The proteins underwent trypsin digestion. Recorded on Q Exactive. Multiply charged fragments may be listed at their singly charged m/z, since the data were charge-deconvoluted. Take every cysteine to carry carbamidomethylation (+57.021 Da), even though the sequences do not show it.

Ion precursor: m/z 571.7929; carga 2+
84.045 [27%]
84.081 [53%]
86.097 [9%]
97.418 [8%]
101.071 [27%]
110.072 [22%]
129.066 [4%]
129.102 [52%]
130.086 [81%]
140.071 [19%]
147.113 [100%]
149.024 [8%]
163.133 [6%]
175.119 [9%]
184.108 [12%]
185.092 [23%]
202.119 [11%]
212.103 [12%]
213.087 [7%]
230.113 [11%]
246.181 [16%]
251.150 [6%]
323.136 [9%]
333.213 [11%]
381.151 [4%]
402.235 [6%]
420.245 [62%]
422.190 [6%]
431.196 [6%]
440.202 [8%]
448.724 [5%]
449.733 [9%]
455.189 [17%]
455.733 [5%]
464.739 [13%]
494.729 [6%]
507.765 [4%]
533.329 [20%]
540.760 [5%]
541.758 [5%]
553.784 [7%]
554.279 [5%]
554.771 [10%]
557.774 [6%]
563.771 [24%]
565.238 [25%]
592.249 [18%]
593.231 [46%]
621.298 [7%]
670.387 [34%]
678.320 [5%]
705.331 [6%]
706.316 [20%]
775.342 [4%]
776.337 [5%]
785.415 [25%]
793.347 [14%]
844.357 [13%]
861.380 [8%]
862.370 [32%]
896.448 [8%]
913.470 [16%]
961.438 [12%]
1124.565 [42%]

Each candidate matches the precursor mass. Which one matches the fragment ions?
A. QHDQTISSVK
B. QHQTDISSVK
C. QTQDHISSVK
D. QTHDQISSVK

C
Totals of matched b and y ions: 7 for A, 6 for B, 10 for C and 8 for D.

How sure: high, 99%
Assignments:
| m/z | ion |
|---|---|
| 84.05 | Imm-Q-NH3 |
| 84.08 | Imm-K-NH3 |
| 86.10 | Imm-L/I |
| 101.07 | a1 |
| 110.07 | Imm-H |
| 129.10 | y1-H2O |
| 130.09 | y1-NH3 |
| 147.11 | y1 |
| 202.12 | a2 |
| 212.10 | b2-H2O |
| 213.09 | b2-NH3 |
| 230.11 | b2 |
| 246.18 | y2 |
| 251.15 | int(HI) |
| 333.21 | y3 |
| 381.15 | int(QDH) |
| 402.24 | y4-H2O |
| 420.25 | y4 |
| 440.20 | b8-H2O++ |
| 448.72 | y8-NH3++ |
| 455.19 | b4-H2O |
| 507.77 | y9++ |
| 533.33 | y5 |
| 592.25 | b5-H2O |
| 593.23 | b5-NH3 |
| 670.39 | y6 |
| 705.33 | b6-H2O |
| 706.32 | b6-NH3 |
| 785.42 | y7 |
| 793.35 | b7-NH3 |
| 896.45 | y8-NH3 |
| 913.47 | y8 |